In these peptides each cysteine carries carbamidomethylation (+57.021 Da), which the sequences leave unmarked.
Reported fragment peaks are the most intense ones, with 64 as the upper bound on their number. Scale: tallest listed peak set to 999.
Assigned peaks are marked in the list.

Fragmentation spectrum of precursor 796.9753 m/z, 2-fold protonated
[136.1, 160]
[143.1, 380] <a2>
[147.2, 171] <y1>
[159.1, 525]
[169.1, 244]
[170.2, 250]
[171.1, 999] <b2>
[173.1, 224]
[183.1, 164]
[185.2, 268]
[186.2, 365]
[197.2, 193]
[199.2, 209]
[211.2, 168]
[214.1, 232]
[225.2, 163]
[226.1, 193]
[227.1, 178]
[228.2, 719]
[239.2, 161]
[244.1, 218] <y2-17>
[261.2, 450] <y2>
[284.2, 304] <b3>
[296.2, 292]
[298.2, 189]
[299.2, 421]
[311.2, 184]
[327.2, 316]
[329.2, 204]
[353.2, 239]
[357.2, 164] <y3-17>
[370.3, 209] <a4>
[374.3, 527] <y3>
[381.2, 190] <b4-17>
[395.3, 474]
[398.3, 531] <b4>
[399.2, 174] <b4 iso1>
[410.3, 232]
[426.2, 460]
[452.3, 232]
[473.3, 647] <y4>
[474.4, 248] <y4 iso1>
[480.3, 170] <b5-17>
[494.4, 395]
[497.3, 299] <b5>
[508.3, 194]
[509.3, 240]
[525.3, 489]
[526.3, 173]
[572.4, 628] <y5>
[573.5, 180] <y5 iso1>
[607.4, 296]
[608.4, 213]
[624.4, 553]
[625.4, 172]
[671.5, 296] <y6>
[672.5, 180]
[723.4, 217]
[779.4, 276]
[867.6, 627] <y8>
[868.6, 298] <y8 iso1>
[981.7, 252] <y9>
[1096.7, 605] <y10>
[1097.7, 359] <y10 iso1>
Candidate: VALNVDNPVVVVLNK, very strong, 99%
Mods: none; Calculated monoisotopic mass: 1591.9297 Da; Error: +4.0 ppm; Bond coverage: 12 of 14; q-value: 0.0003; Protein's organism: Trypanosoma brucei; Order not fixed by the main ion series: V1-A2, P8-V9

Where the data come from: The biological material was derived from Trypanosoma brucei. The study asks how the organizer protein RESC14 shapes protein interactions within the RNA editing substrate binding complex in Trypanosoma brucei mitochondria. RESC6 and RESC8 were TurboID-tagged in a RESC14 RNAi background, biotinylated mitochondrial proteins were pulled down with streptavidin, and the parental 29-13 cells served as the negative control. Conditions of this sample: strain: procyclic form 29-13; material: mitochondrial extract; extract: streptavidin pulldown of biotinylated proteins; genotype: RESC6-TurboID, RESC14 RNAi. The protease here was trypsin. Mass spectrometer: Orbitrap Fusion Lumos. Fragmentation method: HCD. Fragments were measured at unit resolution, so match them within 0.5 m/z.